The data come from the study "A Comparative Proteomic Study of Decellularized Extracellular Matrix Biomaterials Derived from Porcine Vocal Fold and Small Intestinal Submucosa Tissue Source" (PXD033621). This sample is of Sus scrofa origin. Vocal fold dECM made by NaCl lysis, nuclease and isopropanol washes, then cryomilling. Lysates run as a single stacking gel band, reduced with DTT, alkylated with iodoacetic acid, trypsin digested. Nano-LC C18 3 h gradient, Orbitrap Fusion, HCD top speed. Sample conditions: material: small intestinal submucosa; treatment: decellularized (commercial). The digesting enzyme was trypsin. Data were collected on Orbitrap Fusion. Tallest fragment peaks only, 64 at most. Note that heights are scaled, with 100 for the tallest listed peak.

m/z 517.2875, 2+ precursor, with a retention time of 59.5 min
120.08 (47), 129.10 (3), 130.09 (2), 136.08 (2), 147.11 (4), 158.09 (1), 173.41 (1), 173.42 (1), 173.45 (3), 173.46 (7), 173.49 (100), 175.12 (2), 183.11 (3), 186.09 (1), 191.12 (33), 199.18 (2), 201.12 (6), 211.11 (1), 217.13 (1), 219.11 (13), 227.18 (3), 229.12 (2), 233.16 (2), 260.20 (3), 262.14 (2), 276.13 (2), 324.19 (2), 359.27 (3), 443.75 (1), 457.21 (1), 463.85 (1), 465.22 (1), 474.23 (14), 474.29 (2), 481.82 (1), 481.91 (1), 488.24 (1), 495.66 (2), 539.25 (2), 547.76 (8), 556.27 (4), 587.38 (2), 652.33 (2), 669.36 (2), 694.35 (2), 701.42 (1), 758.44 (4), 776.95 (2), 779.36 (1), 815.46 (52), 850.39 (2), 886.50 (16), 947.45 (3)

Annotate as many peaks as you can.
ion	m/z
y1 +K	147.11
y2 +L	260.20
y3 +V	359.27
y4 +D	474.29
y5 +L	587.38
y6 +N	701.42
y7 +G	758.44
y8 +G	815.46
y9 +A	886.50
y9++	443.75
b2 +FA	219.11
b3 +G	276.13
y1-H2O	129.10
y1-NH3	130.09
a2	191.12
internal AGG	186.09
internal LD-CO	201.12
internal LD	229.12
F immonium	120.08

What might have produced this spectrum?
FAGGNLDVLK - 99%